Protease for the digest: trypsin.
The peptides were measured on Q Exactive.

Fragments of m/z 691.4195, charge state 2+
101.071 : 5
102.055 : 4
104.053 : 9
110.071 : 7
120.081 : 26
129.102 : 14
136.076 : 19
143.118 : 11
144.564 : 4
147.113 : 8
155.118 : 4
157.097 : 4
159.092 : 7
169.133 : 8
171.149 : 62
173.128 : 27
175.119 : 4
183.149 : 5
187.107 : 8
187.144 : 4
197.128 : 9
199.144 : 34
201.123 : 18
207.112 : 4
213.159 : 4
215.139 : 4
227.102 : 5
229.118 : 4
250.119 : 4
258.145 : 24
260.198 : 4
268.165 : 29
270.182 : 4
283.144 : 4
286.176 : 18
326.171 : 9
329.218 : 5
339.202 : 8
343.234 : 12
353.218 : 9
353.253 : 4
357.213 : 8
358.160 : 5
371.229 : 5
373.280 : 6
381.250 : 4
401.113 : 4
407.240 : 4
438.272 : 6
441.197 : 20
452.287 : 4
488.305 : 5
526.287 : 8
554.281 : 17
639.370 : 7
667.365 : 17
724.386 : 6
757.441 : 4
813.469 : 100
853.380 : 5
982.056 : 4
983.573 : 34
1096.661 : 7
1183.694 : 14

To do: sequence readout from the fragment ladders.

The neutral mass calculated from the precursor m/z 691.4195 and charge 2+ is 1380.824 Da.

y series, read from the C-terminus, starting from water plus a proton (19.018):
y1 147.113: +128.095 = K
y2 260.198: +113.085 = L/I
y3 373.280: +113.082 = L/I
y4 488.305: +115.025 = D
y? 813.469: +325.164 = a gap of unknown composition
y? 983.573: +170.104 = possibly A + V, or G + L/I (order not shown)
y? 1096.661: +113.088 = L/I
y? 1183.694: +87.033 = S
MH+ - last y ion: 198.14 = tentatively V + V

b series, N-terminal residue first, counted from a proton (1.007):
b2 199.144: +198.137 = tentatively V + V
b3 286.176: +87.032 = S

Together the steps give [198.137 Da]SL[170.104 Da][325.164 Da]DLLK, with each open stretch written as its mass. L = Leu or Ile.

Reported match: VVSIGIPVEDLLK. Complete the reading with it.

The gap of 198.137 is VV, calculated 198.137.
The gap of 170.104 is GI, calculated 170.106.
The gap of 325.164 is PVE, calculated 325.164.
Its calculated mass is 1380.823 Da, and the precursor gives 1380.824.

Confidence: secure
Annotation: imm(E) (102.055); y1-H2O (129.102); y1 (147.113); internal PV-CO (169.133); a2 (171.149); internal SI-CO (173.128); internal VS (187.107); internal PV (197.128); b2 (199.144); internal SI (201.123); internal VE (229.118); internal SIG (258.145); y2 (260.198); b3-H2O (268.165); b3 (286.176); internal PVE (326.171); internal VSIG (357.213); internal EDL (358.160); internal SIGI (371.229); y3 (373.280); b4-H2O (381.250); y7++ (407.240); b5-H2O (438.272); internal PVED (441.197); y4 (488.305); internal PVEDL (554.281); internal PVEDLL (667.365); y7 (813.469); y9 (983.573); y10 (1096.661); y11 (1183.694)